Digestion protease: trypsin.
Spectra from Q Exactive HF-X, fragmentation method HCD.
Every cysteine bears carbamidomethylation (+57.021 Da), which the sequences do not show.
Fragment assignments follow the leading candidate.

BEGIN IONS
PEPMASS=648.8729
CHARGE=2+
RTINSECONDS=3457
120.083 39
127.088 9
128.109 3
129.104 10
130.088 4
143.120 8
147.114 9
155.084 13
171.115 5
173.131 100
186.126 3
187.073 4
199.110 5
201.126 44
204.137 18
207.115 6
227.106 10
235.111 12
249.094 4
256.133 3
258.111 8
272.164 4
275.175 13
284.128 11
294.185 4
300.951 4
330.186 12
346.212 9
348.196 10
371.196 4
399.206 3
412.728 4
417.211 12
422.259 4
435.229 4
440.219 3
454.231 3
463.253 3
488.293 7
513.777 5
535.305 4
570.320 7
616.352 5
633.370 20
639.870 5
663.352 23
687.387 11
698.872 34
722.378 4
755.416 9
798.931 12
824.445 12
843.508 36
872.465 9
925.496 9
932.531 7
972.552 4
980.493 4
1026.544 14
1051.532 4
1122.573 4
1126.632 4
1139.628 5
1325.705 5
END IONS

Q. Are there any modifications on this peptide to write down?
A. No modification to report.

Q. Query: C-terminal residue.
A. K, that is, lysine.

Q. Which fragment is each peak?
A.
m/z 120.083: Imm-F
m/z 129.104: y1-H2O
m/z 130.088: y1-NH3
m/z 143.120: a2
m/z 147.114: y1
m/z 171.115: b2
m/z 284.128: GPE internal
m/z 294.185: y2
m/z 422.259: y7++
m/z 454.231: b5
m/z 535.305: y9++
m/z 633.370: y5
m/z 639.870: prec-H2O++
m/z 843.508: y7
m/z 872.465: b9-H2O
m/z 972.552: y8
m/z 1126.632: y10

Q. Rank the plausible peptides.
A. GLGPEPIPELFK (almost certain)
Apparently also in the isolation window: SIFSIAGEITTHAQAAAAGK, 3+, precursor 648.69. Ions: b2 201.126, y2 204.137, y3 275.175, y4 346.212, b3 348.196, b4 435.229, y6 488.293, y7 616.352, y8 687.387, y9 824.445, y10 925.496, y11 1026.544, y12 1139.628, y14 1325.705